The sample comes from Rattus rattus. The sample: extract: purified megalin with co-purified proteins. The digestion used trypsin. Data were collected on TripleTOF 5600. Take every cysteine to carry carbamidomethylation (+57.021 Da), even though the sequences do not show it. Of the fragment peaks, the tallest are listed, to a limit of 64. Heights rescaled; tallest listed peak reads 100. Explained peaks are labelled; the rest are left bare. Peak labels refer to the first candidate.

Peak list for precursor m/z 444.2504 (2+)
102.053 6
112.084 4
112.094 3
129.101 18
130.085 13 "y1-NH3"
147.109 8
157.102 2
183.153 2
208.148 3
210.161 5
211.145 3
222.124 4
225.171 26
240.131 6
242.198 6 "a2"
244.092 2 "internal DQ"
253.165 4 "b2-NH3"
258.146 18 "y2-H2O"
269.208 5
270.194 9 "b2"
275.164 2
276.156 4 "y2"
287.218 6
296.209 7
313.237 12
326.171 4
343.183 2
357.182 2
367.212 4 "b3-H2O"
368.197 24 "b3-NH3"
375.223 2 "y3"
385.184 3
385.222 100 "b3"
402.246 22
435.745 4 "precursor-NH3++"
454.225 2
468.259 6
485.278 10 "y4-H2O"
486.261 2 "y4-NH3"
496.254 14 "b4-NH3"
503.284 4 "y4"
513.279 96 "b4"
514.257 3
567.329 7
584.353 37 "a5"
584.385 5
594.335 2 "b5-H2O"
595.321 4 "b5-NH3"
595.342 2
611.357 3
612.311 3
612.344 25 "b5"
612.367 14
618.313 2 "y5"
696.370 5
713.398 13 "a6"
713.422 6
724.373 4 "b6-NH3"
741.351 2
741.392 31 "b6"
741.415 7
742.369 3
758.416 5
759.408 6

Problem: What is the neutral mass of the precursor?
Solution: It is 886.486 Da, since (m/z − 1.00728) × 2 gives that value.

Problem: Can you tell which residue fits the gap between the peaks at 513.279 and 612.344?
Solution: The two peaks differ by 99.065; this matches valine (V), residue mass 99.068.

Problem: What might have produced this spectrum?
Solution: RLDQVEK
Probability: 99%

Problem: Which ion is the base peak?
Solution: Ion b3 is the peak at m/z 385.222: the first 3 residues (RLD), charge 1+.

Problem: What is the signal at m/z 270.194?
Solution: The ion observed at m/z 270.194 is b2. It represents the first 2 residues (RL), charge 1+.

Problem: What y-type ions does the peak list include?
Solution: y2, y3, y4 and y5.